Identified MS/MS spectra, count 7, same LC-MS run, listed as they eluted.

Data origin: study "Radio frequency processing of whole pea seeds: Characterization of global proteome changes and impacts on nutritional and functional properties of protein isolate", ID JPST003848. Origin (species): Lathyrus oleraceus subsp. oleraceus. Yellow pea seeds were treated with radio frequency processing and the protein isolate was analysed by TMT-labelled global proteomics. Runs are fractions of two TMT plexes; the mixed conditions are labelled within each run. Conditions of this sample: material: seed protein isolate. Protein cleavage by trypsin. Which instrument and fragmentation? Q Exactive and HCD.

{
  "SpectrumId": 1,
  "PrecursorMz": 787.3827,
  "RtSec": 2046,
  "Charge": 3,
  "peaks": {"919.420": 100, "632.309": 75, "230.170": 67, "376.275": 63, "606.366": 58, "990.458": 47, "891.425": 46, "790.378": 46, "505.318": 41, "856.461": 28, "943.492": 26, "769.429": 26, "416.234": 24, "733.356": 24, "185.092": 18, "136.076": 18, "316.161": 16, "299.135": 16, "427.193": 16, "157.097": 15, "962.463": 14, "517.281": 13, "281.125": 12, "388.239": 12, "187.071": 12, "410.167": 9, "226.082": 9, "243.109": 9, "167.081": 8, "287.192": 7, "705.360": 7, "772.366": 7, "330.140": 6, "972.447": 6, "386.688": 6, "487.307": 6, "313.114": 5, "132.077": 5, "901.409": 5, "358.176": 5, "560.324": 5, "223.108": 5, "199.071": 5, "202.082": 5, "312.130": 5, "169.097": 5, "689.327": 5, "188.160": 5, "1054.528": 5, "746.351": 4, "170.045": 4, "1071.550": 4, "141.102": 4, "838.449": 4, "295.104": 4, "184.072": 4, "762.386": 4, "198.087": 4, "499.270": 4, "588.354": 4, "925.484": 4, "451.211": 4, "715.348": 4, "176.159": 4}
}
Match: [TMT6plex]-GETDTGEAPSNQSSYTEK[TMT6plex] selected as M+1 (confidence 95%)
Molecular formula: C92[13C]8H157N23[15N]2O40 | Order not shown by the fragments: P9-N11
Identified fragments: [(919.42, "b7"), (632.31, "b4"), (230.17, "tag ion"), (376.28, "y1"), (606.37, "y3"), (990.46, "b8"), (891.43, "a7"), (790.38, "b6"), (505.32, "y2"), (856.46, "y5"), (943.49, "y6"), (769.43, "y4"), (416.23, "b2"), (733.36, "b5"), (185.09, "internal-PS"), (136.08, "Y immonium"), (299.14, "internal-PSN"), (427.19, "internal-PSNQ"), (157.10, "internal-PS-CO"), (962.46, "a8"), (517.28, "b3"), (281.13, "internal-PSN-H2O"), (388.24, "a2"), (187.07, "internal-GE"), (243.11, "internal-NQ"), (167.08, "internal-PS-H2O"), (287.19, "b1"), (705.36, "a5"), (772.37, "b6-H2O"), (330.14, "internal-SNQ"), (972.45, "y16^2"), (487.31, "y2-H2O"), (901.41, "b7-H2O"), (202.08, "internal-SN"), (312.13, "internal-SNQ-H2O"), (169.10, "internal-AP"), (1054.53, "y7-NH3"), (1071.55, "y7"), (141.10, "internal-AP-CO"), (838.45, "y5-H2O"), (184.07, "internal-SN-H2O"), (762.39, "a6"), (499.27, "b3-H2O"), (588.35, "y3-H2O"), (925.48, "y6-H2O"), (715.35, "b5-H2O")]

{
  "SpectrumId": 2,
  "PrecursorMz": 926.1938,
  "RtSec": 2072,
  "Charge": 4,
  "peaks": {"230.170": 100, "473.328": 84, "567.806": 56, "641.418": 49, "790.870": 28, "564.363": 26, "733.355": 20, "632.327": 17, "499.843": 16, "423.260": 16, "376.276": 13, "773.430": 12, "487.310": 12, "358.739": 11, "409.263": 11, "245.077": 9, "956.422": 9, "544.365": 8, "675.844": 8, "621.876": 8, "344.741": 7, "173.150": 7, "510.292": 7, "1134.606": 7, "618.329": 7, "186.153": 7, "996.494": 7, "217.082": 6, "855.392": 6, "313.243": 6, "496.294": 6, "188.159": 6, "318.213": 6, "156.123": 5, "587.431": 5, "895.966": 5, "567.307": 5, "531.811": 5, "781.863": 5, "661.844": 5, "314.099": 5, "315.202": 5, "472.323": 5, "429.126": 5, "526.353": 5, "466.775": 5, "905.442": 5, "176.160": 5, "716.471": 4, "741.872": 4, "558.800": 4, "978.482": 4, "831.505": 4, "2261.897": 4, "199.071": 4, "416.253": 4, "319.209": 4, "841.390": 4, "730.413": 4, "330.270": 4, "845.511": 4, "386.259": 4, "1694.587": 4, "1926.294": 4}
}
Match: [TMT6plex]-K[TMT6plex]EESSDESDDESDEDSSEDEK[TMT6plex]PAPK[TMT6plex] selected as M+1 (confidence 99%)
Molecular formula: C140[13C]16H246N32[15N]4O66 | Order not shown by the fragments: S12-D13, E14-D15, S16-E18
Identified fragments: [(230.17, "tag ion"), (473.33, "y2"), (567.81, "b6^2"), (641.42, "y4"), (790.87, "b10^2"), (564.36, "y6^2"), (733.36, "b9^2"), (632.33, "b7^2"), (499.84, "y5^2"), (423.26, "b3^2"), (376.28, "y1"), (773.43, "y10^2"), (487.31, "internal-EK[TMT6plex]"), (358.74, "b2^2"), (245.08, "internal-DE"), (956.42, "b13^2"), (544.37, "y3"), (675.84, "b8^2"), (621.88, "y7^2"), (510.29, "b5^2"), (1134.61, "b6"), (996.49, "y14^2"), (217.08, "internal-ES"), (855.39, "b11^2"), (587.43, "b1"), (781.86, "b10-H2O^2"), (526.35, "y3-H2O"), (466.78, "b4^2"), (716.47, "b2"), (558.80, "b6-H2O^2"), (199.07, "internal-ES-H2O"), (845.51, "b3")]

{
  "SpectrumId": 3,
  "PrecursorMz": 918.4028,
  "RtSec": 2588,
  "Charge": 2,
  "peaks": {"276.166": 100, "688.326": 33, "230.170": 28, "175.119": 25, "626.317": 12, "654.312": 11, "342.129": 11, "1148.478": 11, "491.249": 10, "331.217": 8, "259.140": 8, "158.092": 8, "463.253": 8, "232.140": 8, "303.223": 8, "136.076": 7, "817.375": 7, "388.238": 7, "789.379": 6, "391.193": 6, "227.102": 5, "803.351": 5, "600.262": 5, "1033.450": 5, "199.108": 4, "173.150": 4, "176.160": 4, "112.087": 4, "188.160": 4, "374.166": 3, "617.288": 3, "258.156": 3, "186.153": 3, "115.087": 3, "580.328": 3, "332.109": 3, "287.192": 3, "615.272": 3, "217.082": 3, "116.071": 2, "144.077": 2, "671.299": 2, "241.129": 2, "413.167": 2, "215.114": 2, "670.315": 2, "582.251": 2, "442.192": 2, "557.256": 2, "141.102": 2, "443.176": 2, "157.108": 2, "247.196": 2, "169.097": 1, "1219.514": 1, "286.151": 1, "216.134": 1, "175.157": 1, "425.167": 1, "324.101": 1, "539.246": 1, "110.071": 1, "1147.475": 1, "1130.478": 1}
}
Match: [+229.1629]-TGCYYTDDAPEDTR (confidence 90%)
Identified fragments: [(276.17, "y2"), (688.33, "y6"), (230.17, "tag ion"), (175.12, "y1"), (626.32, "a4"), (654.31, "b4"), (342.13, "internal-PED"), (1148.48, "b8"), (491.25, "b3"), (331.22, "b1"), (259.14, "y2-NH3"), (158.09, "y1-NH3"), (463.25, "a3"), (303.22, "a1"), (136.08, "Y immonium"), (817.38, "b5"), (388.24, "b2"), (789.38, "a5"), (391.19, "y3"), (227.10, "internal-PE"), (803.35, "y7"), (600.26, "y5-NH3"), (1033.45, "b7"), (199.11, "internal-PE-CO"), (112.09, "R-NH3 immonium"), (374.17, "y3-NH3"), (617.29, "y5"), (258.16, "y2-H2O"), (332.11, "internal-TDD"), (217.08, "internal-TD"), (671.30, "y6-NH3"), (413.17, "internal-DAPE"), (670.32, "y6-H2O"), (141.10, "internal-AP-CO"), (443.18, "internal-PEDT"), (157.11, "y1-H2O"), (169.10, "internal-AP"), (1219.51, "b9"), (324.10, "internal-GCY")]

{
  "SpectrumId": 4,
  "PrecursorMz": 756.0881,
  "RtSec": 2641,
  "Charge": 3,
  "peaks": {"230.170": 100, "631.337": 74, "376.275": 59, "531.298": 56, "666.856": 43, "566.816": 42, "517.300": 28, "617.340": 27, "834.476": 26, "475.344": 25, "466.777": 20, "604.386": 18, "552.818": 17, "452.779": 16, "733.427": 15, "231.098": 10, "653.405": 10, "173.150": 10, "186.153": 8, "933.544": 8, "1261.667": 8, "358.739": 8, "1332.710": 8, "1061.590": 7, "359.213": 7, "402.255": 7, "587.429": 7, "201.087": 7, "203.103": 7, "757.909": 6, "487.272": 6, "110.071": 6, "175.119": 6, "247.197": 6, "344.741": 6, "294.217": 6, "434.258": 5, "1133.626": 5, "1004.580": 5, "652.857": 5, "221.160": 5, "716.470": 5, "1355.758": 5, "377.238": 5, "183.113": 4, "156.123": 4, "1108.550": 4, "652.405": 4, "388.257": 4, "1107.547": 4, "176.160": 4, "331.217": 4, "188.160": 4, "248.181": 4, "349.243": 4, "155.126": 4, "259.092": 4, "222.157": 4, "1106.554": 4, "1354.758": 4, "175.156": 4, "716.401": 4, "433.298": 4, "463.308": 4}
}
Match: [TMT6plex]-K[TMT6plex]ESEEAEAVTEEVK[TMT6plex] selected as M+1 (confidence 99%)
Molecular formula: C89[13C]12H168N19[15N]3O35 | Order not shown by the fragments: none
Identified fragments: [(230.17, "tag ion"), (631.34, "b7^2"), (376.28, "y1"), (531.30, "b5^2"), (666.86, "b8^2"), (566.82, "b6^2"), (834.48, "y5"), (475.34, "y2"), (466.78, "b4^2"), (604.39, "y3"), (733.43, "y4"), (231.10, "internal-TE"), (933.54, "y6"), (1261.67, "b7"), (358.74, "b2^2"), (1332.71, "b8"), (1061.59, "b5"), (402.26, "b3^2"), (587.43, "b1"), (201.09, "internal-EA"), (203.10, "internal-TE-CO"), (757.91, "b10-H2O^2"), (294.22, "b1^2"), (1133.63, "y8"), (1004.58, "y7"), (716.47, "b2"), (259.09, "internal-EE")]

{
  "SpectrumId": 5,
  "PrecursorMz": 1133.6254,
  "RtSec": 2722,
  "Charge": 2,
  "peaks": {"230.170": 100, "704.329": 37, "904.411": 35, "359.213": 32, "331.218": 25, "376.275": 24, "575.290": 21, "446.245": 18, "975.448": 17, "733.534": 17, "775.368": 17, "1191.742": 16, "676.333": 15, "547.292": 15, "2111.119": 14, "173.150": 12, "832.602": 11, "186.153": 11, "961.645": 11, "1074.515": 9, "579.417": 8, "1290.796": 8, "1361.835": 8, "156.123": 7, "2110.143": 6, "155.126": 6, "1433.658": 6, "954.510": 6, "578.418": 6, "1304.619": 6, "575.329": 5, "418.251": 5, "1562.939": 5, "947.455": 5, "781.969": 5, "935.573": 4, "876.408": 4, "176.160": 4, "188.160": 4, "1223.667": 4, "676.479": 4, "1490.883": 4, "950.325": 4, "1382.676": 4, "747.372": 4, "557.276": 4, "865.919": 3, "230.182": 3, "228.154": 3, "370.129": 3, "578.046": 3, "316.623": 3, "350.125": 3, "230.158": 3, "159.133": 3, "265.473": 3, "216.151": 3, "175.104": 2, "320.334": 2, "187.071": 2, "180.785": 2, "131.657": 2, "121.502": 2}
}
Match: [TMT6plex]-ESEEAEAVTEEVK[TMT6plex]K[TMT6plex] selected as M+1 (confidence 99%)
Molecular formula: C89[13C]12H168N19[15N]3O35 | Order not shown by the fragments: T9-E10
Identified fragments: [(230.17, "tag ion"), (704.33, "b4"), (904.41, "b6"), (359.21, "b1"), (331.22, "a1"), (376.28, "y1"), (575.29, "b3"), (446.25, "b2"), (975.45, "b7"), (733.53, "y2"), (775.37, "b5"), (1191.74, "y6"), (676.33, "a4"), (547.29, "a3"), (832.60, "y3"), (961.65, "y4"), (1074.52, "b8"), (1290.80, "y7"), (1361.84, "y8"), (1433.66, "b11"), (418.25, "a2"), (947.46, "a7"), (1490.88, "y9"), (747.37, "a5"), (557.28, "b3-H2O")]

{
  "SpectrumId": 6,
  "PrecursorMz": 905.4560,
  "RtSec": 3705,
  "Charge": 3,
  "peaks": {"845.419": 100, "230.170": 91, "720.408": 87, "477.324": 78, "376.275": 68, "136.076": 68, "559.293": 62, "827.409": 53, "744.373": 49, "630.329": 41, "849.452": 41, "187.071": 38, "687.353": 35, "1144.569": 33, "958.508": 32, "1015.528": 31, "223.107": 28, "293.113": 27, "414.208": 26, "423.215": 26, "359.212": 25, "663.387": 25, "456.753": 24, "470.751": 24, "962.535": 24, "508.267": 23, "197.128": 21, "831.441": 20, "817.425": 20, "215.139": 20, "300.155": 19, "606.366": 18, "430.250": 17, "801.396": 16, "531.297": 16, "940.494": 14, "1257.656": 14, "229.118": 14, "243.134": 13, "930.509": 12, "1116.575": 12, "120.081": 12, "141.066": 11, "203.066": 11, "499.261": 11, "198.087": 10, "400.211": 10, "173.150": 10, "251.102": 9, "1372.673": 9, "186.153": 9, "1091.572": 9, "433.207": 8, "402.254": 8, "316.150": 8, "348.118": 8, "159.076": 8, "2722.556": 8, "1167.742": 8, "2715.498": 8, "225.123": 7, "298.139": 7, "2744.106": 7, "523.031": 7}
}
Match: [TMT6plex]-EAEAGGTLGELDSYEIEGGETK[TMT6plex] selected as M+1 (confidence 99%)
Molecular formula: C110[13C]8H187N25[15N]2O45 | Order not shown by the fragments: S13-Y14
Identified fragments: [(845.42, "b7"), (230.17, "tag ion"), (720.41, "y5"), (477.32, "y2"), (376.28, "y1"), (136.08, "Y immonium"), (559.29, "b3"), (827.41, "b7-H2O"), (744.37, "b6"), (630.33, "b4"), (849.45, "y6"), (187.07, "internal-GE"), (687.35, "b5"), (1144.57, "b10"), (958.51, "b8"), (1015.53, "b9"), (223.11, "internal-SY-CO"), (293.11, "internal-YE"), (359.21, "b1"), (663.39, "y4"), (962.54, "y7"), (197.13, "internal-TL-H2O"), (831.44, "y6-H2O"), (817.43, "a7"), (215.14, "internal-TL"), (300.16, "internal-LGE"), (606.37, "y3"), (430.25, "b2"), (531.30, "a3"), (940.49, "b8-H2O"), (1257.66, "b11"), (229.12, "internal-LD"), (243.13, "internal-EL"), (930.51, "a8"), (1116.58, "a10"), (141.07, "internal-GT-H2O"), (203.07, "internal-DS"), (251.10, "internal-SY"), (1372.67, "b12"), (1091.57, "y8"), (402.25, "a2"), (316.15, "internal-LDS"), (159.08, "internal-GT"), (225.12, "internal-EL-H2O"), (298.14, "internal-LDS-H2O")]

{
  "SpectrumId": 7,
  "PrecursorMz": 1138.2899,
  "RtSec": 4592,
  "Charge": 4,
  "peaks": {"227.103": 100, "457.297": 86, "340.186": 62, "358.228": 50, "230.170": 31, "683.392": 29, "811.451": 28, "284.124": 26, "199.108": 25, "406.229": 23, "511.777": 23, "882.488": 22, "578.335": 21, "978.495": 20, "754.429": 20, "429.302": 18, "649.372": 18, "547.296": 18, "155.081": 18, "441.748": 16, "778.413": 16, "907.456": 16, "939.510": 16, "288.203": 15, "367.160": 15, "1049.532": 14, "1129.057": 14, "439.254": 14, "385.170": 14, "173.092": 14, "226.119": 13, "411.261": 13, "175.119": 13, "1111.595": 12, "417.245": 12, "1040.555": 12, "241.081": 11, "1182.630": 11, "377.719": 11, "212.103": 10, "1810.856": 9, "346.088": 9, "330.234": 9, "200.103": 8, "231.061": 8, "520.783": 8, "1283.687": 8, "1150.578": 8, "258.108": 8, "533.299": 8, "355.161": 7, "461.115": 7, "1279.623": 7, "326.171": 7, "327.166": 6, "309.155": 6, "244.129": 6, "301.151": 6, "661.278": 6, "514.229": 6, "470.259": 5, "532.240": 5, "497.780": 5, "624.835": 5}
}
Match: [TMT6plex]-QVPEAGAGTAATAQEEDDDDVPELVPGETFETAAEEAK[TMT6plex]DS selected as M+2 (confidence 95%)
Molecular formula: C186[13C]8H301N45[15N]2O78 | Order not shown by the fragments: P3-E4, A13-V25, P26-F30, K38-S40
Identified fragments: [(227.10, "internal-PE"), (457.30, "b2"), (340.19, "internal-PEL"), (358.23, "b1"), (230.17, "tag ion"), (683.39, "b4"), (811.45, "b6"), (284.12, "internal-PGE"), (199.11, "internal-PE-CO"), (882.49, "b7"), (578.34, "y3"), (978.50, "y7"), (754.43, "b5"), (429.30, "a2"), (649.37, "y4"), (155.08, "internal-PG"), (778.41, "y5"), (907.46, "y6"), (939.51, "b8"), (1049.53, "y8"), (439.25, "internal-VPEL"), (385.17, "internal-PGET"), (173.09, "internal-TA"), (226.12, "internal-TAA-H2O"), (1111.60, "b10"), (1040.56, "b9"), (1182.63, "b11"), (1810.86, "y15"), (346.09, "internal-DDD"), (330.23, "a1"), (200.10, "internal-AQ"), (231.06, "internal-DD"), (1283.69, "b12"), (1150.58, "y9"), (258.11, "internal-QE"), (355.16, "internal-PEAG"), (461.12, "internal-DDDD"), (1279.62, "y10"), (326.17, "internal-VPE"), (244.13, "internal-TAA"), (301.15, "internal-TAQ"), (661.28, "internal-PGETFE"), (532.24, "internal-PGETF")]